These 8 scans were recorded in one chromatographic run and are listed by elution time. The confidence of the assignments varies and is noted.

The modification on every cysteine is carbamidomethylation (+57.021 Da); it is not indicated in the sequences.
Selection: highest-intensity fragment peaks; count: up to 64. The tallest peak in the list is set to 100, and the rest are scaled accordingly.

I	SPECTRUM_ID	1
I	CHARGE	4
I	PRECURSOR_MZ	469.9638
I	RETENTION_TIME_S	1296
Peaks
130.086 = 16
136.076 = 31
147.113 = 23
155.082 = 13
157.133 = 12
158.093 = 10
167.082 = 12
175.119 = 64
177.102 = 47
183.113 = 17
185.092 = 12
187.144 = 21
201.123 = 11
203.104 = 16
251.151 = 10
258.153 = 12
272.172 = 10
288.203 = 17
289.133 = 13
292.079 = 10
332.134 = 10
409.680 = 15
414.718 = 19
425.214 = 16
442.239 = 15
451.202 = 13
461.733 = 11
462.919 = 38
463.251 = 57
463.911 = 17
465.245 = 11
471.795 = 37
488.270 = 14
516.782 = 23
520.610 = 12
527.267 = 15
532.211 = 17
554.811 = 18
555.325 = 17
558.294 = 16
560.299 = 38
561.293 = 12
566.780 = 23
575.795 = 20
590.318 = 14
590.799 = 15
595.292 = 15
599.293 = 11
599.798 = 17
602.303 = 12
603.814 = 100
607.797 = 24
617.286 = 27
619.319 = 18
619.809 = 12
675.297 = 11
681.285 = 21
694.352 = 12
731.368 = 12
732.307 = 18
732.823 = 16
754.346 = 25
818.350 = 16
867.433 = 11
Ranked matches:
1. MCKQDPSVLHTEEM[+15.9949]R (0.90)
Explained peaks:
- y1-NH3, 158.093
- y1, 175.119
- b2, 292.079
- b5++, 332.134
- y6++, 409.680
- y3, 451.202
- y10-CH4SO++, 575.795
- y10++, 607.797
- y5-CH4SO, 617.286
- y5, 681.285
- y6-CH4SO, 754.346
- y6, 818.350
- y7-CH4SO, 867.433

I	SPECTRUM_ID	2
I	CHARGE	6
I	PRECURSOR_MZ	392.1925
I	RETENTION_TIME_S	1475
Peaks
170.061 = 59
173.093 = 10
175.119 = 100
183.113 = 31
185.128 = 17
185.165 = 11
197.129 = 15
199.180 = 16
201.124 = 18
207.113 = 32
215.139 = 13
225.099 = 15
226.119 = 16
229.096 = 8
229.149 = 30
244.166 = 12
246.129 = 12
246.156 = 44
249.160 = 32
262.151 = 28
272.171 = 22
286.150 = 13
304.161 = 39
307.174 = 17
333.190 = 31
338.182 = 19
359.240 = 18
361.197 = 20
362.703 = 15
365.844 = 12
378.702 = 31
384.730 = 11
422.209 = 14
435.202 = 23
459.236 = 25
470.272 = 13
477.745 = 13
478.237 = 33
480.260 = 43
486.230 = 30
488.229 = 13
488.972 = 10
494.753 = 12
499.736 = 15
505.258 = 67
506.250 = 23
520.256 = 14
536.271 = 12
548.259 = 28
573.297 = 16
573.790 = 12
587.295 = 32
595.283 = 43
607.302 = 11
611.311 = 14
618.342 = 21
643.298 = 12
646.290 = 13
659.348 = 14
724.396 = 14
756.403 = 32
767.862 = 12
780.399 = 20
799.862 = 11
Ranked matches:
1. ALLNNSHYYHM[+15.9949]AHGKDFASR (0.90)
Explained peaks:
- y1, 175.119
- b2, 185.128
- y2, 262.151
- y3, 333.190
- y8++, 459.236
- y4, 480.260
- y9-NH3++, 486.230
- y9++, 494.753
- y5, 595.283
- b10++, 607.302
- y16+++, 646.290
- y13-CH4SO++, 767.862
- y7, 780.399
- y13++, 799.862

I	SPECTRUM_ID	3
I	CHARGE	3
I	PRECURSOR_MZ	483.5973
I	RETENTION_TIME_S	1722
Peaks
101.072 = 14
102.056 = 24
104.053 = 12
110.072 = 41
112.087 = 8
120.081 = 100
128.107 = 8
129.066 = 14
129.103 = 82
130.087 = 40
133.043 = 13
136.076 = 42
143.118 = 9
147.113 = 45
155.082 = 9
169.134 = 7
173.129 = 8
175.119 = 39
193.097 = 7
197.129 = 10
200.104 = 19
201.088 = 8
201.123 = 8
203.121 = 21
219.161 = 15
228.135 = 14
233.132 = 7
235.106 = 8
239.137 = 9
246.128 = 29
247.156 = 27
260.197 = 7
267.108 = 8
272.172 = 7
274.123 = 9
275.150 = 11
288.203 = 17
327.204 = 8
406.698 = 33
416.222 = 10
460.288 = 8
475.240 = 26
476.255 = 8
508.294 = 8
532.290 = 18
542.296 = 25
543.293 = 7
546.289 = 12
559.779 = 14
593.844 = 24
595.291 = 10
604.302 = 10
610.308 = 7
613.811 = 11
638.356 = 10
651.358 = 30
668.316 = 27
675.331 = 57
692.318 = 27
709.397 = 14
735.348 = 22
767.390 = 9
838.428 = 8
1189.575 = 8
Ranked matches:
1. FDKRIEAEEAIK (0.90)
Explained peaks:
- immonium E, 102.056
- immonium R-NH3, 112.087
- immonium F, 120.081
- y1-H2O, 129.103
- y1-NH3, 130.087
- y1, 147.113
- a2, 235.106
- y2, 260.197
- b9++, 559.779
- y10++, 593.844
- b10++, 595.291
- y11++, 651.358

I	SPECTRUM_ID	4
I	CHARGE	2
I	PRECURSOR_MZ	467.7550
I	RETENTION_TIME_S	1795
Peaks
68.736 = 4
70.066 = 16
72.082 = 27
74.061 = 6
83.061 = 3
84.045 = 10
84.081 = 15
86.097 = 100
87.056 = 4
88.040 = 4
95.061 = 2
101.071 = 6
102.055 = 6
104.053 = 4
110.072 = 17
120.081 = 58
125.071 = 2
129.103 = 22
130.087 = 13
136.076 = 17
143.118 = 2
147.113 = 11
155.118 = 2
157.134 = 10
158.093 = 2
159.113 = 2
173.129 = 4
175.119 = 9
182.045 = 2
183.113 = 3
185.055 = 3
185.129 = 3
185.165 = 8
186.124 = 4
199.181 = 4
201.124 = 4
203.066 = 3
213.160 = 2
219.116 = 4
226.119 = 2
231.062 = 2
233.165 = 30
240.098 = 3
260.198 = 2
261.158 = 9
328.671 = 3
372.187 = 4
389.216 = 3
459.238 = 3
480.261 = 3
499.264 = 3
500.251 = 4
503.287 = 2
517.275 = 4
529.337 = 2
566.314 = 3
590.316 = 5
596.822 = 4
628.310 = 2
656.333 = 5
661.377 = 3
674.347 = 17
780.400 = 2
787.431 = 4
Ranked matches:
1. SGSLSGGKGGK (0.75)
2. STRSENIK (0.15)
Explained peaks, taking the likeliest candidate:
- immonium K-NH3, 84.081
- immonium L/I, 86.097
- y1-H2O, 129.103
- y1-NH3, 130.087
- y1, 147.113
- y2-H2O, 186.124
- y3, 261.158
- b8-H2O++, 328.671
- precursor-NH3++, 459.238
- y6, 503.287
- y7, 590.316
- b8-H2O, 656.333
- b8, 674.347

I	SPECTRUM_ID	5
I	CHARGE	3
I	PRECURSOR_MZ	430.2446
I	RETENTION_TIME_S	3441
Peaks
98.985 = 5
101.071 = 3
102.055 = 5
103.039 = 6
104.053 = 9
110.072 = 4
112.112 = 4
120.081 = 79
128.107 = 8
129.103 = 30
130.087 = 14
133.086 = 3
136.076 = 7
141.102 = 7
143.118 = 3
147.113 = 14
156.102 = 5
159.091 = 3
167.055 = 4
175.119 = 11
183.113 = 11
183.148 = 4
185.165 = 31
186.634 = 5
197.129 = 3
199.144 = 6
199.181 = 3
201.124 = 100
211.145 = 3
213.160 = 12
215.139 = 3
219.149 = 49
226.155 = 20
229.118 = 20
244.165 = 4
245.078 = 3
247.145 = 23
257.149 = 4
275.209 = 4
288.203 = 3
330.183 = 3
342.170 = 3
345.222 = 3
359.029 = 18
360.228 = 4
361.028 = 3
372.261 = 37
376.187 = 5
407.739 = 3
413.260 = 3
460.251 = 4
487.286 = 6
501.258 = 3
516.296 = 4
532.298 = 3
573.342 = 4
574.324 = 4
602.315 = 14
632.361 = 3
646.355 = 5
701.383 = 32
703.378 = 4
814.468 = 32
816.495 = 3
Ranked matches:
1. DLFVIVDDPKK (0.99)
Explained peaks:
- immonium F, 120.081
- y1-H2O, 129.103
- y1-NH3, 130.087
- y1, 147.113
- internal-VI-CO, 185.165
- y3++, 186.634
- a2, 201.124
- internal-VI, 213.160
- internal-FV-CO, 219.149
- internal-PK, 226.155
- b2, 229.118
- internal-FV, 247.145
- y2, 275.209
- internal-LFV, 360.228
- y3, 372.261
- b3, 376.187
- y7++, 407.739
- y4, 487.286
- y5, 602.315
- y6, 701.383
- y7, 814.468

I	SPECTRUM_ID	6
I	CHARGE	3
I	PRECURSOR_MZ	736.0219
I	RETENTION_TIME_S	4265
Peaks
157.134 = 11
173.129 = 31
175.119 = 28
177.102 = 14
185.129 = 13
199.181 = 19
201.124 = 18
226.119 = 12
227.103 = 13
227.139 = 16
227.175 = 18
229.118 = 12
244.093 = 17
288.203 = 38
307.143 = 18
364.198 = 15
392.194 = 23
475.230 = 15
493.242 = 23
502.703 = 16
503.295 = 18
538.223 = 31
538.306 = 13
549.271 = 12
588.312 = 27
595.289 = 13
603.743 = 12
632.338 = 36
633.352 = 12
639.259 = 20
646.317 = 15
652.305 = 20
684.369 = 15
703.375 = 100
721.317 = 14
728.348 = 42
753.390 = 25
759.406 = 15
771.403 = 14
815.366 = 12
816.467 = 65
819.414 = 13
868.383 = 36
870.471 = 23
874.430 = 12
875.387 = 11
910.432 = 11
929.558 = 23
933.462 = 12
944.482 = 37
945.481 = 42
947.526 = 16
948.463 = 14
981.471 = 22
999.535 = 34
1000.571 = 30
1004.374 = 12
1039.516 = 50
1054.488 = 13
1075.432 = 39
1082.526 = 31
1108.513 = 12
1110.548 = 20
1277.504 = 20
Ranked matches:
1. [+42.0106]-MDNSGKEAEAMALLAEAERK (0.90)
Explained peaks:
- b9++, 502.703
- y4, 503.295
- b10++, 538.223
- b11++, 603.743
- y5, 632.338
- b12++, 639.259
- y6, 703.375
- y7, 816.467
- y8, 929.558
- y9, 1000.571
- b10, 1075.432
- b12, 1277.504
Likely interfering peptide: HSAEVAGYQDSIGQLENDLR (3+), giving y1 175.119, y2 288.203, y5 646.317, b7 652.305, y6 759.406, b8 815.366, y8 944.482

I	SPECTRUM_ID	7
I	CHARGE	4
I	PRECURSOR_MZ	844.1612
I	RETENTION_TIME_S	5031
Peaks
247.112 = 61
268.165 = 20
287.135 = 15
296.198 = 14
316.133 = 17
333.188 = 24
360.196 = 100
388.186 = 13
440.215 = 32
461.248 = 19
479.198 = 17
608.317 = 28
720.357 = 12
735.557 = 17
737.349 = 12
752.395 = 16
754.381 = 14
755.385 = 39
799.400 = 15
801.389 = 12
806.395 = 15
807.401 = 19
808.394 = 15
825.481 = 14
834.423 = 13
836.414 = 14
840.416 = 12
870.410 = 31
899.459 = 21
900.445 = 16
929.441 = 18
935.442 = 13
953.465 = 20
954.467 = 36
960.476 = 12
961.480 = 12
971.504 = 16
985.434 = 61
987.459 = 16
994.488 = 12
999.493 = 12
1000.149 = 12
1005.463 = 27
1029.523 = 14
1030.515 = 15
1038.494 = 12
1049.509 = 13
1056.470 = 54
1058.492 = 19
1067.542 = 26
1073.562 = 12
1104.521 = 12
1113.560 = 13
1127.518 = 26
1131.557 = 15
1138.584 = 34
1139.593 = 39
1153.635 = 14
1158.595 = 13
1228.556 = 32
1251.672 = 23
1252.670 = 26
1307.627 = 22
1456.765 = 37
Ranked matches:
1. M[+15.9949]VIPGGIDVNTYLQKPSQGMTAADDFFQGTR (0.90)
Explained peaks:
- b2, 247.112
- internal-IPG, 268.165
- internal-QGT, 287.135
- b3-CH4SO, 296.198
- y3, 333.188
- b3, 360.196
- internal-PGGID, 440.215
- y4, 461.248
- y5, 608.317
- y6, 755.385
- b8, 799.400
- y30++++, 807.401
- y7, 870.410
- y8, 985.434
- b10-H2O, 994.488
- b19-NH3++, 999.493
- y19++, 1049.509
- y9, 1056.470
- b11, 1113.560
- y10, 1127.518
- y11, 1228.556

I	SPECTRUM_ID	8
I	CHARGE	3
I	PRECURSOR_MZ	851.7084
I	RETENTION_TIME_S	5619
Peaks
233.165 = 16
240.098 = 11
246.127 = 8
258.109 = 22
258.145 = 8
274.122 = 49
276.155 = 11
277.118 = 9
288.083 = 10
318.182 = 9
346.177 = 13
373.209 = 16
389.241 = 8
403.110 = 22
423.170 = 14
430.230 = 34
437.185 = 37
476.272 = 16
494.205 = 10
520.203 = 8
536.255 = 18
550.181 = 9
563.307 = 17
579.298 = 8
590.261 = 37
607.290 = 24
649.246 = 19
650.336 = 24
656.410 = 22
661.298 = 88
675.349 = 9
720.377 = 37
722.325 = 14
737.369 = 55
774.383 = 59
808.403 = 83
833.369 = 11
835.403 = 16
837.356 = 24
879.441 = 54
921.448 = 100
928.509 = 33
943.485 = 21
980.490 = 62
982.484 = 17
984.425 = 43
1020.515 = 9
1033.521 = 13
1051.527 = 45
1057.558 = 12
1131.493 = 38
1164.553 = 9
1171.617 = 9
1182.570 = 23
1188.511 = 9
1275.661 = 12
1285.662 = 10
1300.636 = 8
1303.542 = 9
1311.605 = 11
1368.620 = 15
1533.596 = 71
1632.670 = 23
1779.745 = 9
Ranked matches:
1. [-17.0265]-QVTCLHDFFGDDDVFIACGPEK (0.99)
Explained peaks:
- y2-H2O, 258.145
- y2, 276.155
- internal-GDD, 288.083
- y3, 373.209
- internal-GDDD, 403.110
- y4, 430.230
- y5, 590.261
- y6, 661.298
- b6, 722.325
- y7, 774.383
- b7, 837.356
- y8, 921.448
- b8, 984.425
- y9, 1020.515
- b9, 1131.493
- b10, 1188.511
- b11, 1303.542
- b13, 1533.596
- b14, 1632.670
- b15, 1779.745
Likely interfering peptide: LCYVALDFEQEMATAASSSSLEK (3+), giving b2 274.122, y3 389.241, b3 437.185, y4 476.272, b4 536.255, y5 563.307, b5 607.290, y6 650.336, b6 720.377, y7 737.369, y8 808.403, b7 835.403, y9 879.441, y10 980.490, y11 1051.527, y12 1182.570, y13 1311.605, b11 1368.620

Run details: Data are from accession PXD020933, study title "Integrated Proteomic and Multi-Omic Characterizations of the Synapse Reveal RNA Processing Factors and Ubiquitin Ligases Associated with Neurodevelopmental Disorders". The study covers Homo sapiens and Mus musculus. Sample details: strain: hiPSC-derived induced neurons; material: induced neurons; time: 3 weeks; extract: postsynaptic density fraction. Enzyme: trypsin. Instrument used: Q Exactive. Fragmentation used: HCD.